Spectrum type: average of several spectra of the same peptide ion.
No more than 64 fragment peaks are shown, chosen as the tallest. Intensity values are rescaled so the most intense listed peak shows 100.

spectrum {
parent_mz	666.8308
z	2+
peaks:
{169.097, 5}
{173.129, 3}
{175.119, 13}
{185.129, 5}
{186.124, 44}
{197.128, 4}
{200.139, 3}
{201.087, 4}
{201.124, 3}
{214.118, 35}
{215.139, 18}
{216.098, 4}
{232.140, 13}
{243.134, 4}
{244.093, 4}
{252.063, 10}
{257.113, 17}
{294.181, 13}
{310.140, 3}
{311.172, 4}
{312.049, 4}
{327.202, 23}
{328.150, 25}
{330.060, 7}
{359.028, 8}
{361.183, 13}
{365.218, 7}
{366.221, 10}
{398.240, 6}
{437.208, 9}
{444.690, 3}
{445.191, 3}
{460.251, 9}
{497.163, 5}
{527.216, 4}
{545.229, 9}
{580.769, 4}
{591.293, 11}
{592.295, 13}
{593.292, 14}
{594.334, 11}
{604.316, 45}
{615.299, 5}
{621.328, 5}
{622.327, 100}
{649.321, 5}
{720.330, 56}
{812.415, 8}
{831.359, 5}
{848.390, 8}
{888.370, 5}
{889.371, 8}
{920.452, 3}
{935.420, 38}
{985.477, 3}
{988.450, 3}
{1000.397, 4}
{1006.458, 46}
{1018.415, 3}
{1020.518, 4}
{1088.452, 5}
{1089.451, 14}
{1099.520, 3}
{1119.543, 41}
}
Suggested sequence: NVLASQPADFDR
Match confidence: near certain
Calculated monoisotopic mass: 1331.6470 Da
Explained intensity: 39%
Bond coverage: 6 of 11
Identified fragments: 175.119 = y1 | 720.330 = y6 | 848.390 = y7 | 935.420 = y8 | 1006.458 = y9 | 1119.543 = y10 | 214.118 = b2 | 327.202 = b3 | 398.240 = b4 | 831.359 = y7-NH3 | 988.450 = y9-H2O | 186.124 = a2

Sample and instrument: In terms of species, the sample is from Escherichia coli. The method of fragmentation was HCD.